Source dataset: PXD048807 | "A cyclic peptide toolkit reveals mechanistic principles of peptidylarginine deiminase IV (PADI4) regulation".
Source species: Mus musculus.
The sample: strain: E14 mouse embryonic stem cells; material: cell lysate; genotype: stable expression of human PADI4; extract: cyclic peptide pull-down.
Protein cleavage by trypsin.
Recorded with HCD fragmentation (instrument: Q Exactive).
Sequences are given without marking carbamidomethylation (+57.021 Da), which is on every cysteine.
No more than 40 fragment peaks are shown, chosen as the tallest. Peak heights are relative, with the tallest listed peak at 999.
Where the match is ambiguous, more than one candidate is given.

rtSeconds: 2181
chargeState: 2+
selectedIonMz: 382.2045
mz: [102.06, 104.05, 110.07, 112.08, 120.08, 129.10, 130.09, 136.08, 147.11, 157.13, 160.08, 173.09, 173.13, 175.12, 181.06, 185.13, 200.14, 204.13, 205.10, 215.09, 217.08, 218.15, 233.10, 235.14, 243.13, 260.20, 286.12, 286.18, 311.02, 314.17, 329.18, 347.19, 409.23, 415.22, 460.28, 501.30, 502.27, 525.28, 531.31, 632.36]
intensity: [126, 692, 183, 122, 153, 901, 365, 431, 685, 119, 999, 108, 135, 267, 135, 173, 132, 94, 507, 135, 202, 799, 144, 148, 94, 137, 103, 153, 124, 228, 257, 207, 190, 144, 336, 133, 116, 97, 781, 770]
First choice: MTALEAK
Posterior probability: 99%
Modifications: none; Molecular formula: C32H58N8O11S; Matched intensity: 68%; Backbone bonds with an ion: 6 of 6; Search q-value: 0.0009; Taxon: Mus musculus; Residues whose order the peaks leave open: none
Assignments: 129.10 y1-H2O; 218.15 y2; 531.31 y5; 632.36 y6; 104.05 imm(M); 147.11 y1; 205.10 a2; 130.09 y1-NH3; 460.28 y4; 329.18 y3-H2O; 314.17 int ALE; 347.19 y3; 185.13 int AL; 286.18 int TAL; 233.10 b2; 415.22 int TALE; 215.09 b2-H2O; 200.14 y2-H2O; 102.06 imm(E); 157.13 int AL-CO; 173.09 int TA; 286.12 b3-H2O; 243.13 int LE